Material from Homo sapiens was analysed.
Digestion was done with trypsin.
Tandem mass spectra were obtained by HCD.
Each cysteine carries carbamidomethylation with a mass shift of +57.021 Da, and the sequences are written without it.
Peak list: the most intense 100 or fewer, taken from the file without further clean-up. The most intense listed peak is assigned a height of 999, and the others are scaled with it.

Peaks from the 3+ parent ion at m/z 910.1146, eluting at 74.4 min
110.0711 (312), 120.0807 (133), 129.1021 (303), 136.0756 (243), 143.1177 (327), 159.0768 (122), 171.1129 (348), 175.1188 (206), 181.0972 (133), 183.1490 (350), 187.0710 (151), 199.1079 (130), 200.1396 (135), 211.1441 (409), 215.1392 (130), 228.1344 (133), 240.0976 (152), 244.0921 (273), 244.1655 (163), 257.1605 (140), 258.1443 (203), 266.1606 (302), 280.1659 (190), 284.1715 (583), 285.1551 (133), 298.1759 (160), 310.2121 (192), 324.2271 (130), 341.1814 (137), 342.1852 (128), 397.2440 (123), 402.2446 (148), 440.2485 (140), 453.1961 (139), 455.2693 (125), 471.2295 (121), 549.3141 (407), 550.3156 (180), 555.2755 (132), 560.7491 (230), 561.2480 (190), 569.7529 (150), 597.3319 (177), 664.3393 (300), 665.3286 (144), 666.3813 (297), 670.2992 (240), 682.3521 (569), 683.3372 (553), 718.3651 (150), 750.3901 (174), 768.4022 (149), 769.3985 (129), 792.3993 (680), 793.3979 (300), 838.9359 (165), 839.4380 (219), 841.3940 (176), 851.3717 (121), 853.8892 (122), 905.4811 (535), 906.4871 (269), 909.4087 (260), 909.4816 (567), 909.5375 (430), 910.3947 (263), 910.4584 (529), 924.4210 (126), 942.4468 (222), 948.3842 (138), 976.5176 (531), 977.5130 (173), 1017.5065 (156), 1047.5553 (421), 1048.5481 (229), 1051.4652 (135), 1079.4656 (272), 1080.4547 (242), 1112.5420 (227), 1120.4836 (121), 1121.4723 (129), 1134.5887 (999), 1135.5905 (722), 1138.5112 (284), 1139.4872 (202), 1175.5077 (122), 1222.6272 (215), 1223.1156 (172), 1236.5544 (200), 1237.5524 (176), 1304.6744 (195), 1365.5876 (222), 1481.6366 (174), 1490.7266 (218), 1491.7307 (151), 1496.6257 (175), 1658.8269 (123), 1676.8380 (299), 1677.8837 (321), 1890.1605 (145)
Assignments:
110.0711  imm. H
120.0807  imm. F
143.1177  a2
171.1129  b2
175.1188  y1
244.0921  int(GEG)
257.1605  a3
258.1443  int(GIS)
285.1551  b3
402.2446  y3
549.3141  y4
550.3156  y4 iso1
560.7491  b10-H2O^2
561.2480  b10-H2O^2 iso1
569.7529  b10^2
664.3393  y5
792.3993  y6
793.3979  y6 iso1
838.9359  y16^2
839.4380  y16^2 iso1
905.4811  y7
906.4871  y7 iso1
976.5176  y8
977.5130  y8 iso1
1047.5553  y9
1051.4652  b9
1120.4836  b10-H2O
1121.4723  b10-NH3
1134.5887  y10
1135.5905  y10 iso1
1138.5112  b10
1658.8269  y16-H2O
1676.8380  y16
Shortlist:
1) VANCNLHNQSVGEGISAAIQDFQVR at M+1 | good
PTMs: only the fixed ones
Calculated monoisotopic mass: 2726.3195 Da
Backbone bonds with an ion: 13 of 24
Protein: Bridge-like lipid transfer protein family member 1 (BLTP1, Q2LD37)
Location: 1020-1044
Taxon: Homo sapiens
Neutral mass: 2727.322 Da (M+1 peak)
Order taken from the database: V1-A2, C4-Q9, V11-I15, Q23-V24